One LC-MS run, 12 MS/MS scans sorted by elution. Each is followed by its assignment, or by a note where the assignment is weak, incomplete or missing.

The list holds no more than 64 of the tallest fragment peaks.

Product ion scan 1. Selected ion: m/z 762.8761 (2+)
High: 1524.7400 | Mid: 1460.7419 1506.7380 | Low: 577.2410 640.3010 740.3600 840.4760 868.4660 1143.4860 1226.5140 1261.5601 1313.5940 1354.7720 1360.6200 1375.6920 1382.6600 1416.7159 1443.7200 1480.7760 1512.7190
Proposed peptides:
#1 QRVQEQVM(+31.99)M(+15.99)TVK, 40%
#2 another sequence or form, 60%
Peak labels: 868.4660 is b7+, 640.3010 is b10++ +M(+31.99)M(+15.99)T, 1261.5601 is b10-H2O+, 1360.6200 is b11-H2O+

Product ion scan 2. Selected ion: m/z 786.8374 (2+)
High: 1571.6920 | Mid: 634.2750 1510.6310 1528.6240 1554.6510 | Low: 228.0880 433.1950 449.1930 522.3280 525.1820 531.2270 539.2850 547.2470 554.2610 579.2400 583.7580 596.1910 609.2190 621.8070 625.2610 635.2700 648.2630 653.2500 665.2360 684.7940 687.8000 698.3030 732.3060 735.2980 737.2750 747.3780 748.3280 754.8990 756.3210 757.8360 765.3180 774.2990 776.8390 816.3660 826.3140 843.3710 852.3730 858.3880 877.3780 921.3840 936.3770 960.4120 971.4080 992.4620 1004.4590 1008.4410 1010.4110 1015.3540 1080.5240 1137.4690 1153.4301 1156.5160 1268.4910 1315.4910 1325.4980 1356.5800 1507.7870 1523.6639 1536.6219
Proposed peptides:
#1 SVTEQGAELSNEER with an aluminium ion in place of three protons (+23.958 Da) (unlocalised), 40%
#2 another sequence or form, 60%
Peak labels: 547.2470 is y4+, 634.2750 is y5+ +S, 747.3780 is y6+ +L, 971.4080 is y8+ +AE(+23.96), 826.3140 is b8+, 1010.4110 is y9-H2O+, 1268.4910 is y11-NH3+, 684.7940 is y12-H2O++, 921.3840 is b9-H2O+, 1008.4410 is b10-H2O+

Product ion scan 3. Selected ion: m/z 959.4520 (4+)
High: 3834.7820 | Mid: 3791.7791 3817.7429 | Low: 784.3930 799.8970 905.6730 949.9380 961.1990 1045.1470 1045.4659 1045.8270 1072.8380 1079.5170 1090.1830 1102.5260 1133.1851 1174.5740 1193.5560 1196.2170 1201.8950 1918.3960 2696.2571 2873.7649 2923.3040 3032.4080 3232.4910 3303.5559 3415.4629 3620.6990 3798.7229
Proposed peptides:
#1 SQTSQAVTGGHTQIQ(+0.98)AGSHTETVEQDRSQTVSHGGAR, 5%
#2 SQTSQAVTGGHTQIQAGSHTETVEQ(+0.98)DRSQTVSHGGAR, 5%
#3 SQTSQAVTGGHTQ(+0.98)IQAGSHTETVEQDRSQTVSHGGAR, 5%
#4 SQTSQAVTGGHTQIQAGSHTETVEQDRSQ(+0.98)TVSHGGAR, 5%
#5 another sequence or form, 80%
Peak labels (best match): 784.3930 is y8+, 3032.4080 is y29+, 1045.1470 is y30+++ +T, 3232.4910 is y31+ +V, 3303.5559 is y32+ +A, 905.6730 is y35++++ +TSQ, 2923.3040 is b28+, 1045.4659 is b21-H2O++

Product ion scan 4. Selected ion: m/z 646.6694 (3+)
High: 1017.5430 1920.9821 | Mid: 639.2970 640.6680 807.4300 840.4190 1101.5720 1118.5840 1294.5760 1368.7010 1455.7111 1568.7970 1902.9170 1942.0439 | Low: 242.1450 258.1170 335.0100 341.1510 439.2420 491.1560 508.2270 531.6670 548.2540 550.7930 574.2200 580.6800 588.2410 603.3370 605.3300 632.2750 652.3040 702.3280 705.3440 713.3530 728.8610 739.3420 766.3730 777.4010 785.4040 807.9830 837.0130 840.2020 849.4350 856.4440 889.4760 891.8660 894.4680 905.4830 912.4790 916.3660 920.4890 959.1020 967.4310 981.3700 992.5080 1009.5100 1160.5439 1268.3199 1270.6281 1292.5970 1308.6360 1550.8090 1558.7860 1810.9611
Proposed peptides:
#1 QLQISVDQHGDNLKNTK, 55%
#2 another sequence or form, 45%
Peak labels: 889.4760 is y8+, 1368.7010 is y12+, 1455.7111 is y13+ +S, 1568.7970 is y14+ +I, 905.4830 is y16++ +LQ, 912.4790 is b8+, 1009.5100 is y9-NH3+, 1550.8090 is y14-H2O+, 840.4190 is y15-NH3++, 894.4680 is b8-H2O+, 1558.7860 is b14-H2O+, 640.6680 is precursor-H2O+++

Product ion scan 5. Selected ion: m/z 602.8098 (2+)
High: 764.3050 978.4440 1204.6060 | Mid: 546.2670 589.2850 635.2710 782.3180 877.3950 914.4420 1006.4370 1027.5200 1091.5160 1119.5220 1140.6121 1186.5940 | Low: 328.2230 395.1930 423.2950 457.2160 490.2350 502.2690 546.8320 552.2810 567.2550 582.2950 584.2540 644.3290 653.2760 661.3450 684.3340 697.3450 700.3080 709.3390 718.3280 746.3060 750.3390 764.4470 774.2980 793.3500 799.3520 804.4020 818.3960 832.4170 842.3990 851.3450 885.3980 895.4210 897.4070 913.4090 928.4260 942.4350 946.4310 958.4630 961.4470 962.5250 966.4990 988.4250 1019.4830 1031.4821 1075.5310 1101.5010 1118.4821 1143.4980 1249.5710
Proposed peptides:
#1 LITLE(-18.01)EEM(+15.99)TK, 60%
#2 LITLEE(-18.01)EM(+15.99)TK, 15%
#3 LITLEEE(-18.01)M(+15.99)TK, 15%
#4 another sequence or form, 10%
Peak labels (best match): 395.1930 is y3+ +M(+15.99)TK, 653.2760 is y5+ +EE, 764.3050 is y6+ +E(-18.01), 877.3950 is y7+ +L, 978.4440 is y8+ +T, 1091.5160 is y9+ +I, 546.2670 is y9++, 328.2230 is b3+ +LIT, 635.2710 is y5-H2O+, 700.3080 is y6-CH4SO+, 746.3060 is y6-H2O+, 914.4420 is y8-CH4SO+, 1027.5200 is y9-CH4SO+, 423.2950 is b4-H2O+, 1204.6060 is precursor+

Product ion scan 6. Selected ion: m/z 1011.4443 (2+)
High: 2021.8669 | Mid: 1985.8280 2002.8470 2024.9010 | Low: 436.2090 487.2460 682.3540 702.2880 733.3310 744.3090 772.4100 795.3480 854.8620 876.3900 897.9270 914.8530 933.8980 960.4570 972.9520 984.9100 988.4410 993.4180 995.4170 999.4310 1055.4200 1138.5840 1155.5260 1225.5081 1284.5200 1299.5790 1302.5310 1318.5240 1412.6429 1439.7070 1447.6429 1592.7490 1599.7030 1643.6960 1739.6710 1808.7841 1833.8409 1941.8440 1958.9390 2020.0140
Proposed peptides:
#1 GVGTSSSM(+15.99)GSGVSDDVFSSSR, 85%
#2 another sequence or form, 15%
Peak labels: 436.2090 is y4+, 682.3540 is y6+ +VF, 999.4310 is y9+ +SDD, 1155.5260 is y11+ +GV, 1299.5790 is y13+ +GS, 1808.7841 is y18+, 1225.5081 is b14+, 2021.8669 is precursor+

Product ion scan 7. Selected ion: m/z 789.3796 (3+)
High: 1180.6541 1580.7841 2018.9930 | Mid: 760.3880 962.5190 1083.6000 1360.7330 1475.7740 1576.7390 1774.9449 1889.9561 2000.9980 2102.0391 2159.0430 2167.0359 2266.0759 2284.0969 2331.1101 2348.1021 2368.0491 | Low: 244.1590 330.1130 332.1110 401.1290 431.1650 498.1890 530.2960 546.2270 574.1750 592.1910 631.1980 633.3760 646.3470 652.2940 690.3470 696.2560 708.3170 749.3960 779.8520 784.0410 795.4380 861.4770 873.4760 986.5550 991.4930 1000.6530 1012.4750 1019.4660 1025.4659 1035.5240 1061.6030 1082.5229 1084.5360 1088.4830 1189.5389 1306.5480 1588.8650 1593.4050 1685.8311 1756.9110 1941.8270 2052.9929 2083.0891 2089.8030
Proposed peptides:
#1 EAM(+15.99)EDGEIDGNKVTLDW(+3.99)AKPK, 85%
#2 another sequence or form, 15%
Peak labels: 633.3760 is y5+, 861.4770 is y7+ +LD, 962.5190 is y8+ +T, 1061.6030 is y9+ +V, 1360.7330 is y12+ +GNK, 1475.7740 is y13+ +D, 1588.8650 is y14+ +I, 1774.9449 is y16+ +GE, 1889.9561 is y17+ +D, 2018.9930 is y18+ +E, 592.1910 is b5+, 1756.9110 is y16-H2O+, 2000.9980 is y18-H2O+, 2102.0391 is y19-CH4SO+, 330.1130 is b3-H2O+, 574.1750 is b5-H2O+, 631.1980 is b6-H2O+

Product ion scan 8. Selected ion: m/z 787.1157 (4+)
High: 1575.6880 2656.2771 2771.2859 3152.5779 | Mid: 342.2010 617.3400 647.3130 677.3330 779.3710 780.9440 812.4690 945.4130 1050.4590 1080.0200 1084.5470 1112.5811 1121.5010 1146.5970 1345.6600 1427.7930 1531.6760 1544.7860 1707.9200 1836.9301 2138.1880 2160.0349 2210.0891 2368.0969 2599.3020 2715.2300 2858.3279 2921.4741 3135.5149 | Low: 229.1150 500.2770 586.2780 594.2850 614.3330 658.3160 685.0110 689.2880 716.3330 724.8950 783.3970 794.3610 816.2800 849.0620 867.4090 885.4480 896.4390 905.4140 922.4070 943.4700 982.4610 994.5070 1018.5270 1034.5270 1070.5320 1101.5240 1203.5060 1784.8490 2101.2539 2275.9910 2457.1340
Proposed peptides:
#1 EASSGGGGSSSNFHINVEESVDGQVVSSHKR isolated at M+1, 25%
#2 EASSGGGGSSSN(+0.98)FHINVEESVDGQVVSSHKR, 10%
#3 EASSGGGGSSSNFHIN(+0.98)VEESVDGQVVSSHKR, 5%
#4 another sequence or form, 60%
Peak labels (best match): 614.3330 is y5+, 812.4690 is y7+ +VV, 1112.5811 is y10+ +DGQ, 885.4480 is y16++, 2656.2771 is y25+

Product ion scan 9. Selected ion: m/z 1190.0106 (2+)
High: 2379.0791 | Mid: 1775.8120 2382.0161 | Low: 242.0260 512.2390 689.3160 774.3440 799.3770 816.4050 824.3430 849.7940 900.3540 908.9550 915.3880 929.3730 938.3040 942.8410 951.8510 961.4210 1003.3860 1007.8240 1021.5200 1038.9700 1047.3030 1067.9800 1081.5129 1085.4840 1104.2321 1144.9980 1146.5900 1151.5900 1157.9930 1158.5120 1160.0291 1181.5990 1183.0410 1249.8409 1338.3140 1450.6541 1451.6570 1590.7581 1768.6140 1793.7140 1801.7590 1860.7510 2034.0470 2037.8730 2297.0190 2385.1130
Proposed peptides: not identified

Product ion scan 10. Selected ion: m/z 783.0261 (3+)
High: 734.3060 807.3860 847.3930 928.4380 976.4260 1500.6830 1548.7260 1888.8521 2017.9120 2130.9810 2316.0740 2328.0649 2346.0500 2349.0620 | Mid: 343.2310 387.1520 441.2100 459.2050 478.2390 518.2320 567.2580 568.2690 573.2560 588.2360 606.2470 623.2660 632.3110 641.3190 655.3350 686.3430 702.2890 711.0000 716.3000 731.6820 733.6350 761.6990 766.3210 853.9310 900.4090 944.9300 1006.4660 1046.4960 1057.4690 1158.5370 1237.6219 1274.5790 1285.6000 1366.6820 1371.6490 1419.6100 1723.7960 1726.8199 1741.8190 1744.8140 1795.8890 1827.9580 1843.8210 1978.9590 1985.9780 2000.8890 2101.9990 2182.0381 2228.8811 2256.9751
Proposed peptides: unidentified

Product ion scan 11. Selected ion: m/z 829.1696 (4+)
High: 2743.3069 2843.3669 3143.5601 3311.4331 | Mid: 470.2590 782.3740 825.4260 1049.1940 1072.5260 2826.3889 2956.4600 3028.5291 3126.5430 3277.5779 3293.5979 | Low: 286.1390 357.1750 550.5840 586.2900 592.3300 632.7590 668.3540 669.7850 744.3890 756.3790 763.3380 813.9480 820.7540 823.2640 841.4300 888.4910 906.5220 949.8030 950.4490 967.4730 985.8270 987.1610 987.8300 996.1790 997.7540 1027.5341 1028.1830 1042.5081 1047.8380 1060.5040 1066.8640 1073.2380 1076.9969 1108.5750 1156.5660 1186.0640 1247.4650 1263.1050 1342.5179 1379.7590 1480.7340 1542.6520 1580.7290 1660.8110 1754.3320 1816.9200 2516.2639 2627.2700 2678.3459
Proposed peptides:
#1 ALDGINSGITHAGREVEKVFNGLSNM(+15.99)GSHTGK isolated at M+1, 50%
#2 ALDGINSGITH(+15.99)AGREVEKVFNGLSNMGSHTGK isolated at M+1, 5%
#3 another sequence or form, 45%
Peak labels (best match): 586.2900 is y6+, 1186.0640 is y22++, 2843.3669 is y27+, 2956.4600 is y28+ +I, 357.1750 is b4+, 470.2590 is b5+ +I, 841.4300 is b9+, 286.1390 is internal-LDG

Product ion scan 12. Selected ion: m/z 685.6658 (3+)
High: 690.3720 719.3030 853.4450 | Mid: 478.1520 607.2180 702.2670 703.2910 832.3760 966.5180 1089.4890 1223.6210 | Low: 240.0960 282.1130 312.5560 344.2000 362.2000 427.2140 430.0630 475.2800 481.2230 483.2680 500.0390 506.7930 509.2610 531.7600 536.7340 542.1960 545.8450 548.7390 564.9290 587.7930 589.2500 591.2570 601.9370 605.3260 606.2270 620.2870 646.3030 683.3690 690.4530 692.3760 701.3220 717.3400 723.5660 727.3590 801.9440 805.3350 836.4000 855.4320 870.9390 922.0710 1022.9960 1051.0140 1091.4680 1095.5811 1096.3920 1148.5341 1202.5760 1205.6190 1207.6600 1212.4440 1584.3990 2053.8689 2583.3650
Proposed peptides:
#1 NM(+31.99)AEQIIQEIYSQIQSK, 80%
#2 another sequence or form, 20%
Peak labels: 362.2000 is y3+ +QSK, 475.2800 is y4+ +I, 690.3720 is y6+ +SQ, 853.4450 is y7+ +Y, 966.5180 is y8+ +I, 1095.5811 is y9+ +E, 1223.6210 is y10+ +Q, 478.1520 is b4+, 606.2270 is b5+ +Q, 719.3030 is b6+ +I, 832.3760 is b7+ +I, 1089.4890 is b9+ +QE, 1202.5760 is b10+ +I, 836.4000 is y7-NH3+, 1205.6190 is y10-H2O+, 702.2670 is b6-NH3+

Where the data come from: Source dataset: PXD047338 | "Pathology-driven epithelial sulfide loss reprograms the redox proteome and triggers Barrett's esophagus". Taxon: Homo sapiens. Conditions of this sample: material: esophageal biopsy. Peptides were produced with trypsin as the protease. Instrument used: timsTOF Pro 2.